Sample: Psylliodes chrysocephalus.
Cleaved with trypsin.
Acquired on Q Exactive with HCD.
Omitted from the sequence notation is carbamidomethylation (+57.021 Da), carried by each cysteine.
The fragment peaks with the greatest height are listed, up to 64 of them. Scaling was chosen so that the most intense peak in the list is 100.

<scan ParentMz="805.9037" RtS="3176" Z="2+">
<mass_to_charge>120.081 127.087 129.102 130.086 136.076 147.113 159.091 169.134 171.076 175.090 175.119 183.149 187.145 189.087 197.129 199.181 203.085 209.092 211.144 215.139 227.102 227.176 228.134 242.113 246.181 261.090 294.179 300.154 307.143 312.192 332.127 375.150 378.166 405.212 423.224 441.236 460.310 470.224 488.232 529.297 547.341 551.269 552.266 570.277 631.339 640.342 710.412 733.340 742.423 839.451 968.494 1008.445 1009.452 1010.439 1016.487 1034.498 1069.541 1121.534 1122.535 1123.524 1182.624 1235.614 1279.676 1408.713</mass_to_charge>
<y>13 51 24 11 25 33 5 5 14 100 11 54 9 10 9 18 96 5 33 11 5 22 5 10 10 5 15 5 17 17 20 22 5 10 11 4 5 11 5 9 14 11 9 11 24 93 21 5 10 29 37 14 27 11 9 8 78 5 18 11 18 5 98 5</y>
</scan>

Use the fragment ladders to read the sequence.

Given a precursor m/z of 805.9037 and a charge of 2+, the neutral mass equals 1609.793 Da.

From a start of water plus a proton (19.018), the y ions read from the C-terminal end:
y1 147.113: +128.095 = K
y2 246.181: +99.068 = V
y4 460.310: +214.129 = maybe L/I + T; order not shown
y5 547.341: +87.031 = S
y6 710.412: +163.071 = Y
y7 839.451: +129.039 = E
y8 968.494: +129.043 = E
y9 1069.541: +101.047 = T
y10 1182.624: +113.083 = L/I
y11 1279.676: +97.052 = P
y12 1408.713: +129.037 = E
Final y -> MH+: 202.09 = maybe A + M, or T + T; order not shown

In the b series, reading runs from the N-terminus and begins at a proton (1.007):
b2 203.085: +202.078 = maybe A + M, or D + S, or T + T; order not shown
b3 332.127: +129.042 = E

From these steps alone: [202.078]EPLTEEYS[214.129]VK. L = Leu or Ile.

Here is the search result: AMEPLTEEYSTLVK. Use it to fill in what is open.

202.078 Da is AM, whose residues add up to 202.078.
214.129 Da is TL, whose residues add up to 214.132.
The whole peptide comes to 1609.791 Da, against 1609.793 measured.

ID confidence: almost certain
Peak annotations: 175.090 [a2], 1279.676 [y11], 203.085 [b2], 640.342 [y11²⁺], 1069.541 [y9], 183.149 [int(PL-CO)], 968.494 [y8], 211.144 [int(PL)], 147.113 [y1], 839.451 [y7], 136.076 [imm. Y], 631.339 [y11-H2O²⁺], 129.102 [y1-H2O], 710.412 [y6], 332.127 [b3], 1182.624 [y10], 312.192 [int(PLT)], 294.179 [int(PLT-H2O)], 547.341 [y5], 171.076 [int(ST-H2O)], 130.086 [y1-NH3], 570.277 [int(PLTEE)], 215.139 [int(LT)], 189.087 [int(ST)], 246.181 [y2], 197.129 [int(LT-H2O)], 187.145 [int(LT-CO)], 209.092 [int(EP-H2O)], 460.310 [y4], 1408.713 [y12], 261.090 [int(ME)], 227.102 [int(EP)], 733.340 [int(PLTEEY)], 441.236 [int(EPLT)]